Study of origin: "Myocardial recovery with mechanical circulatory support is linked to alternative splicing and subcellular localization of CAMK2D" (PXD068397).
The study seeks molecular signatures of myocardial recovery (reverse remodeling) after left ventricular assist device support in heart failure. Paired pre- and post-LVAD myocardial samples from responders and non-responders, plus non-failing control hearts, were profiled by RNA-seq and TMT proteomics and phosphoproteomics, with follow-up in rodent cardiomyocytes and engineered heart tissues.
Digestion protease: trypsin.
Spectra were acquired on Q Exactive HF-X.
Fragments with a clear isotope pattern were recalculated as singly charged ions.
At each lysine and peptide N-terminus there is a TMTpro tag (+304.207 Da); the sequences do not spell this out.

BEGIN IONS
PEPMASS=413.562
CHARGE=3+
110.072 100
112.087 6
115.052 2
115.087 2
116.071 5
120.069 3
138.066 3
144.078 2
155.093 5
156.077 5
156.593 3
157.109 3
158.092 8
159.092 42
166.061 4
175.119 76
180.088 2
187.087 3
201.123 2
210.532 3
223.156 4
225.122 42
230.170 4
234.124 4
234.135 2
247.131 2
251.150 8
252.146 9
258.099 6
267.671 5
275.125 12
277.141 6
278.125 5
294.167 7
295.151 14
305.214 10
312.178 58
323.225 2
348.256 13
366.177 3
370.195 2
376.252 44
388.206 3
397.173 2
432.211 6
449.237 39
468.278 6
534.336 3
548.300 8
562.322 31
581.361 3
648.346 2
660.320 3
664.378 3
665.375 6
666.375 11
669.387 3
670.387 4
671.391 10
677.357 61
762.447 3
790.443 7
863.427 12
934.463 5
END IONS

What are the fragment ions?
y1 +R at 175.119, y2 +H at 312.178, y2(2+) at 156.593, y3 +H at 449.237, y3(2+) at 225.122, y6 +WDL at 863.427, b1 +A at 376.252, b3 +WD at 677.357, b4 +L at 790.443, y1-H2O at 157.109, y1-NH3 at 158.092, y2-H2O at 294.167, y2-NH3 at 295.151, y5-NH3 at 660.320, a1 at 348.256, a2 at 534.336, a4 at 762.447, int. LH-CO at 223.156, int. HH-CO at 247.131, int. LH at 251.150, int. HH at 275.125, int. DLH at 366.177, Imm-H at 110.072, Imm-R-NH3 at 112.087, Imm-W at 159.092, intact tag at 305.214

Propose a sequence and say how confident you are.
AWDLHHR
ID confidence: 0.99

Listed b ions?
b1, b3 and b4.

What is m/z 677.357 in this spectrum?
Ion: b3. m/z: 677.357. Corresponds to the first 3 residues (AWD), charge 1+.